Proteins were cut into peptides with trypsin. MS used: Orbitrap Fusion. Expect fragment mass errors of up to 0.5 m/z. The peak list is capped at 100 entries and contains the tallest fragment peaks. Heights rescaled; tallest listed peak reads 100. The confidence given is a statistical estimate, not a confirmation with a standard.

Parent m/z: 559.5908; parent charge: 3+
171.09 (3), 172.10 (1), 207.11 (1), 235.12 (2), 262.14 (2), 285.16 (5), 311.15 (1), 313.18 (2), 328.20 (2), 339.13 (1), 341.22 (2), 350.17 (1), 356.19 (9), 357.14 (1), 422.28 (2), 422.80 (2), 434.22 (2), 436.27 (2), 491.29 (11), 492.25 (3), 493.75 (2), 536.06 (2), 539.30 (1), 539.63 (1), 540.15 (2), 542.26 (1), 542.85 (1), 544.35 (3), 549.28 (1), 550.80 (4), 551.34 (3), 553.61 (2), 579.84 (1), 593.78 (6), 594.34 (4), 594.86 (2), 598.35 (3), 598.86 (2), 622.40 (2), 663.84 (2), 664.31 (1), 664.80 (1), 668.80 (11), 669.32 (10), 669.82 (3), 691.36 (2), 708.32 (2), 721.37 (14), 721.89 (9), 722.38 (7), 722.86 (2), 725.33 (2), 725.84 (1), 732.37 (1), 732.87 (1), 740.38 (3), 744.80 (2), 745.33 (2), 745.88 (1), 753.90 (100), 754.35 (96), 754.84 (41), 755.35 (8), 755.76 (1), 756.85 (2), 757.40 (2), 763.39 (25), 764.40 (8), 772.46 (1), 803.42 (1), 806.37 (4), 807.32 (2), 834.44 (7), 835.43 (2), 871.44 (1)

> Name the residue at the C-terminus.
Lysine (K).

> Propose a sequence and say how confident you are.
AVGLYHMVDEAGGDDK (prob. 99%)

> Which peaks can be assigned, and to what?
m/z 171.09: b2
m/z 341.22: b4
m/z 434.22: y4
m/z 436.27: b8++
m/z 491.29: y5
m/z 492.25: y5 isotope
m/z 493.75: b9++
m/z 544.35: y6-H2O
m/z 593.78: b11++
m/z 668.80: y12++
m/z 691.36: y7
m/z 725.33: y13++
m/z 753.90: y14++
m/z 806.37: y8
m/z 807.32: y8 isotope

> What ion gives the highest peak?
Peak m/z 753.90 -> y14++: the last 14 residues (GLYHMVDEAGGDDK), charge 2+.

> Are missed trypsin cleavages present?
There are none.

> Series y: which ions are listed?
y4, y5, y7, y8, y12, y13 and y14.

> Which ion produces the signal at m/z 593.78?
m/z 593.78 is assigned as b11++, that is, the first 11 residues (AVGLYHMVDEA), charge 2+.